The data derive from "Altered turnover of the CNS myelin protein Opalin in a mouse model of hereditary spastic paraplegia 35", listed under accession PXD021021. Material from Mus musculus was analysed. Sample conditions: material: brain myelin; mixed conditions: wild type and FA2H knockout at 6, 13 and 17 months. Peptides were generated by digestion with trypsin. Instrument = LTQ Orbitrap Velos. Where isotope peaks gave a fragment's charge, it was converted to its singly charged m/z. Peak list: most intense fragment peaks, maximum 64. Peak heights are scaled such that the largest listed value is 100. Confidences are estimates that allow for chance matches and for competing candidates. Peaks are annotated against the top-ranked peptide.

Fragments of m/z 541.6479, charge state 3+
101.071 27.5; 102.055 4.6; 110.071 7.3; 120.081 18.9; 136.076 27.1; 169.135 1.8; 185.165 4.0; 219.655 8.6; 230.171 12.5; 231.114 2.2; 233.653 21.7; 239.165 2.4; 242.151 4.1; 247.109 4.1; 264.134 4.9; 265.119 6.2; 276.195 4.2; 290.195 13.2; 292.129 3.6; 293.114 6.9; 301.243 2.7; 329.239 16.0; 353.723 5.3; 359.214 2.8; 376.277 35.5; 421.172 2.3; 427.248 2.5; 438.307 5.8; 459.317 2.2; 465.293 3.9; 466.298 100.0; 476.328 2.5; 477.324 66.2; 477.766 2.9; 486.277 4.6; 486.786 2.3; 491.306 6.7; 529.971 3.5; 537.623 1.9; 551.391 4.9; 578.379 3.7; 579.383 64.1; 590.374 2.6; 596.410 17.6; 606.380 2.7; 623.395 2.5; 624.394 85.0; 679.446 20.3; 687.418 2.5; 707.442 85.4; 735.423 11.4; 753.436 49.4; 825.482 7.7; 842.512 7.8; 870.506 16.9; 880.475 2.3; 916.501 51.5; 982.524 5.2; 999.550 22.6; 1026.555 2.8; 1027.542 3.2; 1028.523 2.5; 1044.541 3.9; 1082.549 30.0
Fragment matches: b2 466.298 | b4 707.442 | y3 624.394 | y2 477.324 | b3 579.383 | y5 916.501 | y4 753.436 | y1 376.277 | imm. Q 101.071 | imm. Y 136.076 | b6 999.550 | b2++ 233.653 | a4 679.446 | imm. F 120.081 | b5 870.506 | b1 329.239 | b3++ 290.195 | whole tag 230.171 | y4-H2O 735.423 | a5 842.512 | imm. H 110.071 | internal YE 293.114 | internal YE-CO 265.119 | a2 438.307 | b6-NH3 982.524 | internal QY-CO 264.134 | a3 551.391 | imm. E 102.055 | internal LQ 242.151 | internal QY 292.129 | y6-H2O 1026.555 | a1 301.243 | y3-H2O 606.380 | b5-NH3++ 427.248 | y2++ 239.165 | internal QYE 421.172 | y2-H2O 459.317
Sequences that fit:
#1 (tmt)-VHLQYEFTK(tmt) (high, 99%)
Modified residues: a TMT 6/10/11-plex tag on the N-terminus and a TMT 6/10/11-plex tag on K9
Molecular formula: C71[13C]8H121N15[15N]2O19
Calculated mass: 1621.9234 Da
Mass error: -0.9 ppm
Explained intensity: 86%
Bonds covered: 8 of 8
Measured neutral mass: 1621.922 Da
Residues whose order the peaks leave open: none